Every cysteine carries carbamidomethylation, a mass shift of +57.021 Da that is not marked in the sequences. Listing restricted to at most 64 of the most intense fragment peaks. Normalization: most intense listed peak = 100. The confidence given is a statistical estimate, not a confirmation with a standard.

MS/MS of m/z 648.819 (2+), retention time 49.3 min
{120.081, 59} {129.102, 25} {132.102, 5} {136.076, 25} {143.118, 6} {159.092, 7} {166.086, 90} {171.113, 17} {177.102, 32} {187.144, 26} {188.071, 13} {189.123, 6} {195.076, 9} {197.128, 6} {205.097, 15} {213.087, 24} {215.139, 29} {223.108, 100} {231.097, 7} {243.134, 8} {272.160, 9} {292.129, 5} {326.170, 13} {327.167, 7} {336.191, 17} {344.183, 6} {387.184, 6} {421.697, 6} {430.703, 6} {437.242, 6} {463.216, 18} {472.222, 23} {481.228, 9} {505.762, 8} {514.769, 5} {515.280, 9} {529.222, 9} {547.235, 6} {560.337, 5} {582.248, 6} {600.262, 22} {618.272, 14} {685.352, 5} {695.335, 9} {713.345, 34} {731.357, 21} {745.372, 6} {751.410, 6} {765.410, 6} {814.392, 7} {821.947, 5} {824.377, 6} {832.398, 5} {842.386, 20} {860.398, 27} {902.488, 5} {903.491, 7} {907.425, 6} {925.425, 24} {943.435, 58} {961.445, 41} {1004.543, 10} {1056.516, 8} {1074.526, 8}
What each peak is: 166.086 (y1 +F) | 223.108 (y2 +G) | 336.191 (y3 +L) | 437.242 (y4 +T) | 547.235 (b5) | 618.272 (b6 +A) | 731.357 (b7 +L) | 860.398 (b8 +E) | 430.703 (b8++) | 961.445 (b9 +T) | 481.228 (b9++) | 1074.526 (b10 +L) | 205.097 (y2-H2O) | 327.167 (b3-H2O) | 529.222 (b5-H2O) | 600.262 (b6-H2O) | 713.345 (b7-H2O) | 842.386 (b8-H2O) | 421.697 (b8-H2O++) | 943.435 (b9-H2O) | 472.222 (b9-H2O++) | 1056.516 (b10-H2O) | 832.398 (a8) | 143.118 (LG-CO internal) | 171.113 (LG internal) | 187.144 (TL-CO internal) | 197.128 (TL-H2O internal) | 213.087 (ET-H2O internal) | 215.139 (TL internal) | 231.097 (ET internal) | 243.134 (LE internal) | 272.160 (TLG internal) | 326.170 (LET-H2O internal) | 344.183 (LET internal) | 387.184 (SDAL internal) | 120.081 (imm(F))
Assignment: ESKSDALETLGF
Assignment confidence: 99%
Not ruled out: none
Theoretical neutral mass: 1295.6245 Da
Share of listed intensity explained: 73%
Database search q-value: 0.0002
Organism: Homo sapiens
Neutral mass: 1295.623 Da

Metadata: This sample is of Homo sapiens origin. The sample: strain: HEK 293T; extract: chymotrypsin digest. The sample was digested using chymotrypsin. MS instrument: Q Exactive | fragmentation: HCD.